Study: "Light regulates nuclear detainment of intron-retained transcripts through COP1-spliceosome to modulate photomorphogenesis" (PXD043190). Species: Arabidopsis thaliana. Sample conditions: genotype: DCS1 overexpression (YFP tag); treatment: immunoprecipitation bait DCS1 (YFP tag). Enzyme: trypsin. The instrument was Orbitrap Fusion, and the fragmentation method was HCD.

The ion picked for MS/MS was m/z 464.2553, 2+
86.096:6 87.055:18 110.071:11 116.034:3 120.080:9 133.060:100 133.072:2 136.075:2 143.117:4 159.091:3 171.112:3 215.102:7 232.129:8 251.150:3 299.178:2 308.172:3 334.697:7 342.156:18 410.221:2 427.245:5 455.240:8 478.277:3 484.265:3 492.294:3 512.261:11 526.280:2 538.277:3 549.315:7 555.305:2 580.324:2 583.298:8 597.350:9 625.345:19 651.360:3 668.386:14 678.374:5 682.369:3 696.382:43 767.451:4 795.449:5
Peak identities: y1 133.060 | y2 232.129 | b3 342.156 | b4 455.240 | b5 512.261 | b6 625.345 | b7 696.382 | b8 795.449 | y1-NH3 116.034 | y2-NH3 215.102 | b7-H2O 678.374 | a4 427.245 | a5 484.265 | a6 597.350 | a7 668.386 | a8 767.451 | int LG-CO 143.117 | int LG 171.112 | int HL 251.150 | int GHL 308.172 | imm(L/I) 86.096 | imm(N) 87.055 | imm(H) 110.071 | imm(F) 120.080
Plausible peptides: {"FGHLGLAVN": "99%"}
Mods: none
Molecular formula: C43H66N12O11
Mass error: -1.5 ppm
Measured neutral mass: 926.496 Da
Termini: one end was not made by the enzyme
Order not shown by the fragments: F1-H3